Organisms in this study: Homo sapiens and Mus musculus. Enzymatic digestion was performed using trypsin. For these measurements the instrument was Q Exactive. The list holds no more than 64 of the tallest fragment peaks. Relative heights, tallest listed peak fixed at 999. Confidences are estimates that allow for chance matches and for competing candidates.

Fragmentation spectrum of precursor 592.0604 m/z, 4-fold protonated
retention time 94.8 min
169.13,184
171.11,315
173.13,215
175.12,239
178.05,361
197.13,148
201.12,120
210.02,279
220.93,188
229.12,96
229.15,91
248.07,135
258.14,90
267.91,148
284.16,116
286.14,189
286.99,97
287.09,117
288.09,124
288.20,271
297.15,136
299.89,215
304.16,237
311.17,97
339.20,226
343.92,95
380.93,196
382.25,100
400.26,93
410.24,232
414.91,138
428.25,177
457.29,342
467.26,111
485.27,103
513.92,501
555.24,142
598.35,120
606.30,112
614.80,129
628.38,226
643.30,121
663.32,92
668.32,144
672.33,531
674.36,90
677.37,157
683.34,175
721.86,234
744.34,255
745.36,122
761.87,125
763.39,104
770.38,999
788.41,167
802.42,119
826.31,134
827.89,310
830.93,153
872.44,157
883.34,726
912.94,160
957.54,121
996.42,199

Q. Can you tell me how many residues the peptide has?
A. Length: 22 residues.

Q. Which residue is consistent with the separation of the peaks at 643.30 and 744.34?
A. Peak-to-peak difference 101.04; matches threonine (T), residue mass 101.05.

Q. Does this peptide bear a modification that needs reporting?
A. Yes (carbamidomethylation on C20).

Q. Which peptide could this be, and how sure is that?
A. LGASVIGIDPVDENIKTAQC[Carbamidomethyl]HK
Match confidence: 99%
Alternative assignments: -

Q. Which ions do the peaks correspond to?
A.
- 171.11: b2
- 258.14: internal ASV
- 286.14: internal GID
- 311.17: b4-H2O
- 400.26: a5
- 410.24: b5-H2O
- 428.25: b5
- 485.27: internal ENIK
- 513.92: y13^3+
- 555.24: y4-NH3
- 598.35: b7
- 606.30: y10-NH3^2+
- 614.80: y10^2+
- 643.30: y5
- 663.32: y11-H2O^2+
- 668.32: internal PVDENI
- 672.33: y11^2+
- 721.86: y12^2+
- 744.34: y6
- 761.87: y13-NH3^2+
- 770.38: y13^2+
- 827.89: y14^2+
- 872.44: y7
- 912.94: y16^2+